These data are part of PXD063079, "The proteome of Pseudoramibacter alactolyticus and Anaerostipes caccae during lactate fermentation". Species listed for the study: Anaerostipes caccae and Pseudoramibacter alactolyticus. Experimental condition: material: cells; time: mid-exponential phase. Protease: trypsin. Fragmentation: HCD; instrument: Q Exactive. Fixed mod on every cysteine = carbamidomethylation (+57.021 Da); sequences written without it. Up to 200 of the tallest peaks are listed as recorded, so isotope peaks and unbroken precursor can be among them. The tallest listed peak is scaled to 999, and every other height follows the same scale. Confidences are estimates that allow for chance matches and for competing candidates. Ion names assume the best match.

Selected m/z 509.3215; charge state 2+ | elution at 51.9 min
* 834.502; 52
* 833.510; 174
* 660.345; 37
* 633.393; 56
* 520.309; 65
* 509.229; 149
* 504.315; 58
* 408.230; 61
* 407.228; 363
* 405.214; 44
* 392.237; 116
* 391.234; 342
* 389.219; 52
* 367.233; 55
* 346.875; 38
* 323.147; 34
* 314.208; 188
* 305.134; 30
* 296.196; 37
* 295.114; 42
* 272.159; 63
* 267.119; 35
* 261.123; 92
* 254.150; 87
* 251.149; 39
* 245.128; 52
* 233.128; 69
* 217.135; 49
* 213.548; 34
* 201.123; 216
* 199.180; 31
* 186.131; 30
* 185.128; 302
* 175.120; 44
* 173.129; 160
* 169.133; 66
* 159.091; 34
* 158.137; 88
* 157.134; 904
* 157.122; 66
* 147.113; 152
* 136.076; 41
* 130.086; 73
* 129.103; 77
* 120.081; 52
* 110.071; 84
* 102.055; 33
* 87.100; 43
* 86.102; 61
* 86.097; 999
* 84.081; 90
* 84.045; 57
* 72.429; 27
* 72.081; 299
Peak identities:
* 147.11 = y(1) +K
* 407.23 = y(3) +P[+15.9949]F
* 520.31 = y(4) +I
* 633.39 = y(5) +L
* 833.51 = y(7) +SL
* 185.13 = b(2) +AI
* 272.16 = b(3) +S
* 129.10 = y(1)-H2O
* 130.09 = y(1)-NH3
* 389.22 = y(3)-H2O
* 254.15 = b(3)-H2O
* 367.23 = b(4)-H2O
* 157.13 = a(2)
* 173.13 = internal-IS-CO
* 201.12 = internal-IS
* 233.13 = internal-P[+15.9949]F-CO
* 261.12 = internal-P[+15.9949]F
* 296.20 = internal-ISL-H2O
* 314.21 = internal-ISL
* 84.08 = imm(K-NH3)
* 86.10 = imm(L/I)
* 120.08 = imm(F)
* 87.10 = imm(L/I) iso1
* 158.14 = a(2) iso1
* 186.13 = b(2) iso1
* 408.23 = y(3) iso1
Best candidate: AISLLIP[+15.9949]FK
Match confidence: 0.75
Runners-up: something unlisted, 0.25